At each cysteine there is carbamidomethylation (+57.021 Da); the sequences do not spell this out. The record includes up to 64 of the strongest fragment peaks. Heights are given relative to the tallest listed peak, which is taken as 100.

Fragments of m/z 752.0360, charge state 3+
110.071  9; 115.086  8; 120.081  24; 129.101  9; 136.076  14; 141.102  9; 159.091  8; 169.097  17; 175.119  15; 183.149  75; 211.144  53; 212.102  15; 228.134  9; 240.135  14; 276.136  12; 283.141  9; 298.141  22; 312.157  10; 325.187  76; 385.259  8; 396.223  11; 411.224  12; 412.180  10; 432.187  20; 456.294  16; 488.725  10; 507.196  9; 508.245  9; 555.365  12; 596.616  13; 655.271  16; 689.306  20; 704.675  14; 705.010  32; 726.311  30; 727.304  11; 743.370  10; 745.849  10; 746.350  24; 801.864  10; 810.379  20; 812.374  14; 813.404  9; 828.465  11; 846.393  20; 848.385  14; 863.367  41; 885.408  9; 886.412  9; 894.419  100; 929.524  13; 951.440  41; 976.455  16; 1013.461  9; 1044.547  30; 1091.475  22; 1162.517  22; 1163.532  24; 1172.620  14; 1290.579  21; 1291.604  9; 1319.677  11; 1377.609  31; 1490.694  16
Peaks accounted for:
175.119 → y1 +R
655.271 → y4 +M(ox)WM(ox)
726.311 → y5 +A
863.367 → y6 +H
432.187 → y6²⁺
976.455 → y7 +I
488.725 → y7²⁺
1091.475 → y8 +D
1162.517 → y9 +A
1290.579 → y10 +Q
1377.609 → y11 +S
689.306 → y11²⁺
1490.694 → y12 +L
745.849 → y12²⁺
810.379 → y13²⁺ +E
894.419 → y15²⁺ +PA
951.440 → y16²⁺ +N
704.675 → y18³⁺ +PI
240.135 → b3 +AAP
801.864 → y13-NH3²⁺
885.408 → y15-H2O²⁺
115.086 → a2
746.350 → p-NH3³⁺
141.102 → int(AP-CO)
169.097 → int(AP)
183.149 → int(PI-CO)
211.144 → int(PI)
212.102 → int(NP)
228.134 → int(IN)
283.141 → int(NPA)
298.141 → int(PAE)
325.187 → int(PIN)
396.223 → int(APIN)
411.224 → int(PAEL)
110.071 → H immonium
159.091 → W immonium
705.010 → y18³⁺ isotope
Suggested sequence: AAPINPAELSQADIHAM(ox)WM(ox)R (prob. 0.90)
PTMs: oxidation on M17 and oxidation on M19
Formula: C97H152N28O30S2
Monoisotopic mass: 2253.0671 Da
Backbone bonds with an ion: 15 of 19
Source protein: Alveolin domain containing intermediate filament IMC1 (ALV1, A0A125YFV7)
Protein positions: 420-439
Species: Toxoplasma gondii
Measured neutral mass: 2253.086 Da
Order not shown by the fragments: P6-A7, M17-M19

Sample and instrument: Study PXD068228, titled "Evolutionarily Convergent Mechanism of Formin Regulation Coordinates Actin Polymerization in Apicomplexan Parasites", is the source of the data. Sample: Toxoplasma gondii ME49. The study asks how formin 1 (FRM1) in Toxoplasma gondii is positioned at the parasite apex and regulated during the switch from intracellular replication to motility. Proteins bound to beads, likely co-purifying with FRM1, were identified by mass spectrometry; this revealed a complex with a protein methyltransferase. Experimental condition: strain: ME49; extract: in-gel tryptic digest. Protease used: trypsin. Acquired on Orbitrap Eclipse.